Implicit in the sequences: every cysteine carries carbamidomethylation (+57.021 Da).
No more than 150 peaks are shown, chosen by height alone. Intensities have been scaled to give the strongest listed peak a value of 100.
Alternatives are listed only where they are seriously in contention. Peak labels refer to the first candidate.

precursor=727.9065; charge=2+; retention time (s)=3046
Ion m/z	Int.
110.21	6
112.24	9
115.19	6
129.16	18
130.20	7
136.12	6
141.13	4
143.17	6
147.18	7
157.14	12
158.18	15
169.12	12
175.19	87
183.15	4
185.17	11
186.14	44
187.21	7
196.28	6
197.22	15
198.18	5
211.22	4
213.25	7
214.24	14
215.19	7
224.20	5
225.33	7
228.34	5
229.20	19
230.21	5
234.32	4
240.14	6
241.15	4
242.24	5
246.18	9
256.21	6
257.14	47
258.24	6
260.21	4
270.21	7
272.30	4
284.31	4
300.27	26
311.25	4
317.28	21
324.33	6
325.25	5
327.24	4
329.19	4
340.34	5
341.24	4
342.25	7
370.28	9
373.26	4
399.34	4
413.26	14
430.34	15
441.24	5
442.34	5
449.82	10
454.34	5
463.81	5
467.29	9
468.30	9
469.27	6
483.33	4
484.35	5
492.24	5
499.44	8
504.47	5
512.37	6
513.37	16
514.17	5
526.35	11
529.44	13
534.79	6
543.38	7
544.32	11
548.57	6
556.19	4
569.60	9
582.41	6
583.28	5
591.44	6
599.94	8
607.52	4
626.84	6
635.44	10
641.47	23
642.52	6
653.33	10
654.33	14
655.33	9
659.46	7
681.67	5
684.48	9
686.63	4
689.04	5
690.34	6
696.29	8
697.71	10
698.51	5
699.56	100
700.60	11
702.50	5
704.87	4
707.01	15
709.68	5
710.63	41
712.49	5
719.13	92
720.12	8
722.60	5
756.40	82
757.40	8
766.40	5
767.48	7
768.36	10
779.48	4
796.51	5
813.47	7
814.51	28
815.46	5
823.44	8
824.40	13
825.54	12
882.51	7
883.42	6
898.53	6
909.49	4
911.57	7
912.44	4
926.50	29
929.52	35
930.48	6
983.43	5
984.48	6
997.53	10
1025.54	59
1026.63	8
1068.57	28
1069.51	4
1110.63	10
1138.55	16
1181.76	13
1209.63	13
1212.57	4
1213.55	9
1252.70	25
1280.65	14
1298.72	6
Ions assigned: 699.56 [y7]; 719.13 [precursor-H2O++]; 175.19 [y1]; 756.40 [b7]; 1025.54 [b10]; 257.14 [b3]; 186.14 [b2]; 929.52 [y9]; 926.50 [b9]; 814.51 [y8]; 1068.57 [y10-NH3]; 300.27 [y3-NH3]; 1252.70 [y12-NH3 or a13]; 641.47 [b6]; 317.28 [y3]; 229.20 [a3 or y2-NH3]; 513.37 [b10++]; 1138.55 [b11]; 430.34 [y4]; 158.18 [a2 or y1-NH3]; 1280.65 [b13]; 413.26 [y4-NH3]; 529.44 [y5]; 1209.63 [b12]; 157.14 [y1-H2O]; 169.12 [b2-NH3]; 526.35 [b5]; 700.60 [y7 iso1]; 997.53 [a10]; 1110.63 [a11]; 635.44 [y12++]; 246.18 [y2]; 370.28 [b4]; 1026.63 [b10 iso1]; 757.40 [b7 iso1]; 342.25 [a4]; 813.47 [b8]; 911.57 [y9-H2O]; 898.53 [a9]; 930.48 [y9 iso1]; 240.14 [b3-NH3]; 512.37 [y5-NH3]; 815.46 [y8 iso1]; 909.49 [b9-NH3]; 1069.51 [y10-NH3 iso1]
Possible sequences: {"GQAIRDDGLVIAAR": "almost certain, 99%"}
PTMs: none
Molecular formula: C61H107N21O20
Theoretical neutral mass: 1453.8001 Da
Bonds covered: 12 of 13
Species: Salmonella phage
Precursor neutral mass: 1453.798 Da
Order not shown by the fragments: G1-Q2

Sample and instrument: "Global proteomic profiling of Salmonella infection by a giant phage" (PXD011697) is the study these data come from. This one is from Salmonella phage SPN3US. Conditions of this sample: material: cells; medium: M9CA medium with glucose. The sample was digested using trypsin. The instrument used was Orbitrap Fusion Lumos. Low-resolution MS/MS; allow 0.5 m/z on fragment masses.